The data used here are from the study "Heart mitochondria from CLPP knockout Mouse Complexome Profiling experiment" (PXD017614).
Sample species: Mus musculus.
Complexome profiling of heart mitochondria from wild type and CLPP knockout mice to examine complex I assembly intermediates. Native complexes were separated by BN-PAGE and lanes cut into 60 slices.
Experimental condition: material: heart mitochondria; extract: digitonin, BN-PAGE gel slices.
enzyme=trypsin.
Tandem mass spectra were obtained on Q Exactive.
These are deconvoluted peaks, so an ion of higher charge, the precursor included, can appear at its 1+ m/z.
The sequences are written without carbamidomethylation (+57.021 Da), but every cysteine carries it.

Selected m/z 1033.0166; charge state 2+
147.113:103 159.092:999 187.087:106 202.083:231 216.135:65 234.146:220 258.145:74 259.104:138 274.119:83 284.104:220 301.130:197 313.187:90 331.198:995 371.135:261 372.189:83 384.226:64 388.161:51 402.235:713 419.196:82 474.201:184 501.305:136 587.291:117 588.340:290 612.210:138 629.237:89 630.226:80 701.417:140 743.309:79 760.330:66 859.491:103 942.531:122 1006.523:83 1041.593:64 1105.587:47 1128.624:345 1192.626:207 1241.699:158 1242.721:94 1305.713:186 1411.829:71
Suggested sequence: DSWNSGIISVM(+15.99)SALSVAPSK, probability 99%
Explained intensity: 84%
Bond coverage: 12 of 19
Taxon: Mus musculus
Order not fixed by the main ion series: D1-I7, S12-A13
Explained peaks: {"y1": 147.113, "Imm-W": 159.092, "int(NS)": 202.083, "y2-18": 216.135, "y2": 234.146, "int(SGI)": 258.145, "int(NSG)": 259.104, "int(SW)": 274.119, "int(WN)": 301.130, "y3-18": 313.187, "y3": 331.198, "b3-18": 371.135, "int(NSGI)": 372.189, "y4-18": 384.226, "int(SWN)": 388.161, "y4": 402.235, "int(M(+15.99)SAL)": 419.196, "y5": 501.305, "y6": 588.340, "b6-18": 629.237, "y7": 701.417, "b7": 760.330, "y9": 859.491, "y10-64": 942.531, "y10": 1006.523, "y11-64": 1041.593, "y11": 1105.587, "y12-64": 1128.624, "y12": 1192.626, "y13": 1305.713}